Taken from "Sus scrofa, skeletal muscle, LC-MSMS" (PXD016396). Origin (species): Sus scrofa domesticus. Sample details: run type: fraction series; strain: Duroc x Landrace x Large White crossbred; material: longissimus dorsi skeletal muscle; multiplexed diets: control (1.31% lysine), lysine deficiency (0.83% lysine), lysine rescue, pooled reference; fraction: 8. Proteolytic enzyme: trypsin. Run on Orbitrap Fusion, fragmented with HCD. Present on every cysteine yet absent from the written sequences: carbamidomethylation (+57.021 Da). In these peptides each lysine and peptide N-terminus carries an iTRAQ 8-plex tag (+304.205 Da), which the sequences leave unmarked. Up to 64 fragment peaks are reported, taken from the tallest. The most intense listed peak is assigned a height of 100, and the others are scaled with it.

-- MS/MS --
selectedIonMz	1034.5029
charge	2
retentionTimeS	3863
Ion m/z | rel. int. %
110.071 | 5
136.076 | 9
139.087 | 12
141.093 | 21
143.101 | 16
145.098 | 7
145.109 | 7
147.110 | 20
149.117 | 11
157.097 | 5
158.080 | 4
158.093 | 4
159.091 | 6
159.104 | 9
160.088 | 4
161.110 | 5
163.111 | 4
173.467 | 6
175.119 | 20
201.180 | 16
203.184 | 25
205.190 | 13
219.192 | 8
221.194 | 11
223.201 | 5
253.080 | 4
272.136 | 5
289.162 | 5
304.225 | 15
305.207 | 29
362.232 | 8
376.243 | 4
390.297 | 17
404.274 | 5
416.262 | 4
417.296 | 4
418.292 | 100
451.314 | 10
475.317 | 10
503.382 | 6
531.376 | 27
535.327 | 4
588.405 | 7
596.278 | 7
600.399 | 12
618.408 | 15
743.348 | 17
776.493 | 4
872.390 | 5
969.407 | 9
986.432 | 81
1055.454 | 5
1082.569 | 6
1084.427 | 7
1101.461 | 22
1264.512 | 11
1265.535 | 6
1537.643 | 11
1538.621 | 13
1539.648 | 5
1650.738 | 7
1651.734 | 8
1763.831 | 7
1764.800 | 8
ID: LISWYDNEFGYSNR, probability 99%
Modifications: only the fixed ones
Monoisotopic mass: 2067.0005 Da
Precursor mass error: -4.5 ppm
Share of listed intensity explained: 53%
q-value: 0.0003
Measured neutral mass: 2066.991 Da
Fragment matches:
175.119 y1
289.162 y2
596.278 y5
743.348 y6
872.390 y7
986.432 y8
1101.461 y9
1264.512 y10
1537.643 y12
1650.738 y13
418.292 b1
531.376 b2
618.408 b3
1082.569 b6
158.093 y1-NH3
272.136 y2-NH3
969.407 y8-NH3
1084.427 y9-NH3
600.399 b3-H2O
390.297 a1
503.382 a2
136.076 imm. Y
159.091 imm. W
1651.734 y13 M+1